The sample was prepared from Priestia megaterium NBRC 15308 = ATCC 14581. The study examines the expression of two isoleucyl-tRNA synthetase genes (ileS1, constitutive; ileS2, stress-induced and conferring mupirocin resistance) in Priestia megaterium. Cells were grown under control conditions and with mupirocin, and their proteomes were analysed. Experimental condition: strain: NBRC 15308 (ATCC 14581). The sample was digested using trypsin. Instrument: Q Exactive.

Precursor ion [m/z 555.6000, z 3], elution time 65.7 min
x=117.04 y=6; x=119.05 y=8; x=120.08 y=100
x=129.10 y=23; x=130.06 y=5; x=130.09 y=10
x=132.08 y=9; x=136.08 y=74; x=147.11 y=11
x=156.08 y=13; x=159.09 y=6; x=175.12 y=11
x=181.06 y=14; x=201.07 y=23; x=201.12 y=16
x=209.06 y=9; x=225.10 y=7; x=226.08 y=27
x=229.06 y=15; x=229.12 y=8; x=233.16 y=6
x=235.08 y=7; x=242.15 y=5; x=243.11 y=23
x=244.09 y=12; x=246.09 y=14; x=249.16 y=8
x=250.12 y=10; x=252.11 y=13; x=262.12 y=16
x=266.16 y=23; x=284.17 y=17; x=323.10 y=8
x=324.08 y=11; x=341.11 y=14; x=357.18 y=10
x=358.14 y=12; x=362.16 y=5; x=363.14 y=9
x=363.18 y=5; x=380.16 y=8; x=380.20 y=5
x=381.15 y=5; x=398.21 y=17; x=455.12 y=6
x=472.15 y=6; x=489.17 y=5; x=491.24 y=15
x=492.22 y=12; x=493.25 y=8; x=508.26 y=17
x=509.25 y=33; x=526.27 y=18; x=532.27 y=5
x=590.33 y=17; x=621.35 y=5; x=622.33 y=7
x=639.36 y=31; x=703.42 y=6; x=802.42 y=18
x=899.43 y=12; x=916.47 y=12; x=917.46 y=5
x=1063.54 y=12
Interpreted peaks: 147.11 -> y1; 284.17 -> y2; 398.21 -> y3; 526.27 -> y4; 639.36 -> y5; 802.42 -> y6; 916.47 -> y7; 1063.54 -> y8; 532.27 -> y8++; 246.09 -> b2; 489.17 -> b4; 129.10 -> y1-H2O; 130.09 -> y1-NH3; 266.16 -> y2-H2O; 380.20 -> y3-H2O; 508.26 -> y4-H2O; 509.25 -> y4-NH3; 622.33 -> y5-NH3; 899.43 -> y7-NH3; 229.06 -> b2-NH3; 472.15 -> b4-NH3; 201.12 -> internal DL-CO; 229.12 -> internal DL; 242.15 -> internal IQ; 243.11 -> internal NQ; 244.09 -> internal QD; 252.11 -> internal NH; 262.12 -> internal FN; 357.18 -> internal QDL; 358.14 -> internal NQD; 120.08 -> immonium F; 136.08 -> immonium Y
Putative IDs: {"MNQDLFNYIQNHK": "high"}
Elemental formula: C73H109N21O22S | Calculated mass: 1663.7777 Da | Matched intensity: 66% | Bonds covered: 10 of 12 | Protein: RsbT co-antagonist protein rsbRA (rsbRA, A0A0B6B022) | Position in protein: 1-13 | Species: Priestia megaterium | Measured neutral mass: 1663.778 Da | Order not shown by the fragments: M1-N2, Q3-D4